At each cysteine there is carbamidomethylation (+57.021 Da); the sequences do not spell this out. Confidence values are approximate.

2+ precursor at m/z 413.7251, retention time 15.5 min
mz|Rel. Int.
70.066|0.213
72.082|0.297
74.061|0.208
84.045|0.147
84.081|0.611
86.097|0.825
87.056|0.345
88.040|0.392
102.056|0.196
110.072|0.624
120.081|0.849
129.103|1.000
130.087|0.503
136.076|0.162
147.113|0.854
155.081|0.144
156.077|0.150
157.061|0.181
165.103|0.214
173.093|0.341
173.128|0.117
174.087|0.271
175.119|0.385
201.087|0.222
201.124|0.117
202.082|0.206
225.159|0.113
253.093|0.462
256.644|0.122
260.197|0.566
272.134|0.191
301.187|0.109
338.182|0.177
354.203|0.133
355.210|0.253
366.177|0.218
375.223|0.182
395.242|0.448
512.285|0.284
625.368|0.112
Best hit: NSLHDLK (confidence 99%)
Modifications: none; Formula: C35H59N11O12; Monoisotopic mass: 825.4345 Da; Backbone bonds with an ion: 5 of 6; Protein: LRRCT domain-containing protein (lron-8, Q9N5D7); Position in protein: 35-41; Measured neutral mass: 825.436 Da
Marked peaks:
147.113  y1
260.197  y2
375.223  y3
512.285  y4
256.644  y4(2+)
625.368  y5
202.082  b2
129.103  y1-H2O
130.087  y1-NH3
87.056  a1
174.087  a2
338.182  int SLH
366.177  int LHD
84.081  K-NH3 immonium
86.097  L/I immonium
88.040  D immonium
110.072  H immonium

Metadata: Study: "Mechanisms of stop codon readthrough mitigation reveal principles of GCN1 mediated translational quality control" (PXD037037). Organisms in this study: Caenorhabditis elegans and Homo sapiens. Proteins were digested with trypsin. The measurements used Q Exactive HF as the mass spectrometer and HCD for fragmentation.